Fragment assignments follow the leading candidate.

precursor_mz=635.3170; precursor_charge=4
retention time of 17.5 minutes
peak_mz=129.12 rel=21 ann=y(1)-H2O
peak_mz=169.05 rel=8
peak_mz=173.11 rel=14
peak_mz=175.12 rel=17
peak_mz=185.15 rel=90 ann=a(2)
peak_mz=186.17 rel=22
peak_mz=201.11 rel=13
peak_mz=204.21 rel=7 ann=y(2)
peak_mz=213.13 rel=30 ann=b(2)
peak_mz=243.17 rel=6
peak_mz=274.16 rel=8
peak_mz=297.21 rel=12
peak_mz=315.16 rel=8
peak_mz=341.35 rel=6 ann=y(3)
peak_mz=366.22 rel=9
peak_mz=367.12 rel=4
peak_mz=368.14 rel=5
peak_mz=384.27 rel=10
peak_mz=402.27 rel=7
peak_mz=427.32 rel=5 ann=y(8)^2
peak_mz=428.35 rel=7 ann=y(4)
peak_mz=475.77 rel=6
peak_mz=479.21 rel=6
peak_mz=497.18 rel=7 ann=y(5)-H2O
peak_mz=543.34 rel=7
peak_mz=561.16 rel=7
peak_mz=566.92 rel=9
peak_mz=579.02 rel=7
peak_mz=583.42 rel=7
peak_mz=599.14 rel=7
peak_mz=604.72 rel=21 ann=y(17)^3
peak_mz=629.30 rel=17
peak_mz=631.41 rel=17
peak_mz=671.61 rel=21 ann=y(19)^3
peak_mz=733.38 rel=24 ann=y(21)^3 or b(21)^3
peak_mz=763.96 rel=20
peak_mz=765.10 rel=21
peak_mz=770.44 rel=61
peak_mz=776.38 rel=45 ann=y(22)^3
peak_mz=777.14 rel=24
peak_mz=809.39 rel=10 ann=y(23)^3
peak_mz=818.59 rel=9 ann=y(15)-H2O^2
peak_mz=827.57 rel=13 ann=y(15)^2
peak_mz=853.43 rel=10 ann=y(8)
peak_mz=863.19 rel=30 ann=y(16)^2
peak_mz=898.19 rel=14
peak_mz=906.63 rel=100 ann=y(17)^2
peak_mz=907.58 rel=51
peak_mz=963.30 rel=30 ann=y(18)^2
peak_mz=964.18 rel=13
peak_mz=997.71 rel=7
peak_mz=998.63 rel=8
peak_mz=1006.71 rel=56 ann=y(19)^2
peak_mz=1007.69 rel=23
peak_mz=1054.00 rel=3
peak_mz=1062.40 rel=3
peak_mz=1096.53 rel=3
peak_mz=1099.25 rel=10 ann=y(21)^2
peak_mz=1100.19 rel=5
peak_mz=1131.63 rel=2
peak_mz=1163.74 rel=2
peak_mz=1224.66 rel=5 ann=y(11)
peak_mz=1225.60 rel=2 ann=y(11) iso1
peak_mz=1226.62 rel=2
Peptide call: LVEGQSISAETAKELEHNSSSHGK
ID confidence: high
Elemental formula: C105H172N32O41
Precursor mass error: +1.2 ppm
Explained intensity: 53%
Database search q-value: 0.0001
Organism: Mus musculus
Precursor neutral mass: 2537.239 Da
Residues whose order the peaks leave open: G4-Q5, E10-K13, E14-E16, H17-S20, G23-K24

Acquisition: The biological material was derived from Mus musculus. Protease used: trypsin. The mass spectrometer used was Orbitrap Fusion, with HCD as the fragmentation method. Fragment tolerance: 0.5 m/z.